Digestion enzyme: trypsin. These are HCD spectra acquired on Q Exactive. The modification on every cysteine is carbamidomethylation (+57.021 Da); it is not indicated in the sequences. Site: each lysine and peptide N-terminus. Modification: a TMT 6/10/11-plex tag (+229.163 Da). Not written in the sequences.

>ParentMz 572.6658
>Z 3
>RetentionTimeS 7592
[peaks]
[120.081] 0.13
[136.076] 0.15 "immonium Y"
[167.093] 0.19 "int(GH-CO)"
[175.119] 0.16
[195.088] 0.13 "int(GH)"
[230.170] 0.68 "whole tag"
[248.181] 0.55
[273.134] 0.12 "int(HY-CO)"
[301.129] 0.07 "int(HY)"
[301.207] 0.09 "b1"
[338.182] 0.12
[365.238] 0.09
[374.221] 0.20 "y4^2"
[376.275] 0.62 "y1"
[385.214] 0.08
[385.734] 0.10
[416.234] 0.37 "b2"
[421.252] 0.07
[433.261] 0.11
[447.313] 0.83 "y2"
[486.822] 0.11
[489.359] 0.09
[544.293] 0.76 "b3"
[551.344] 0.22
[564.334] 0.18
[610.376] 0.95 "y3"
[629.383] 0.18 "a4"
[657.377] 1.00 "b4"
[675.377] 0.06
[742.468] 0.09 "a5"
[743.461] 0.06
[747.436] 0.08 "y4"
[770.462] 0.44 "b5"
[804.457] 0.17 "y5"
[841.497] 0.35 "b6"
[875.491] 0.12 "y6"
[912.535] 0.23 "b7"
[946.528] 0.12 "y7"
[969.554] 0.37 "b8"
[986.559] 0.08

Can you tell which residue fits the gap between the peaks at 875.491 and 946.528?
The gap comes to 71.037. The residue that fits is alanine (A), residue mass 71.037.

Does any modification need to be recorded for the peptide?
No modification to report.

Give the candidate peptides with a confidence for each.
ADQLIAAGHYAK
Probability correct: 99%

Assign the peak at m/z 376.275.
Peak m/z 376.275 -> y1: the last residue (K), charge 1+.